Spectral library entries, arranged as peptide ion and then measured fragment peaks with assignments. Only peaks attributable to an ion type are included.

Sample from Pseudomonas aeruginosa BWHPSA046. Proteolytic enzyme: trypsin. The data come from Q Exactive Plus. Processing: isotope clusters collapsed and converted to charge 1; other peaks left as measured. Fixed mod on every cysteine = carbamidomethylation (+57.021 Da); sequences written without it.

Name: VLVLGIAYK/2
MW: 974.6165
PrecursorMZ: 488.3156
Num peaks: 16
72.08 618 immonium V
84.08 106 immonium K-NH3
86.10 999 immonium L/I
129.10 117 y1-H2O
136.08 110 immonium Y
147.11 43 y1
185.16 865 a2
213.16 606 b2
242.15 56 internal GIA
310.18 123 y2
312.23 106 b3
381.21 236 y3
551.32 286 y5
664.40 356 y6
763.47 459 y7
876.55 85 y8
Assignment confidence: high, 99%

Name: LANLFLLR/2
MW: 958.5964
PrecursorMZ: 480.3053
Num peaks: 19
86.10 999 immonium L/I
87.06 83 immonium N
120.08 106 immonium F
157.13 259 a2
175.12 158 y1
185.13 186 b2
186.09 27 internal AN
200.14 50 internal NL-CO
228.13 28 internal NL
271.18 18 a3
288.20 39 y2
299.17 91 b3
401.29 73 y3
530.34 20 y4-H2O
548.36 284 y4
661.44 122 y5
758.45 44 y6-NH3
775.48 513 y6
846.52 219 y7
Assignment confidence: high, 99%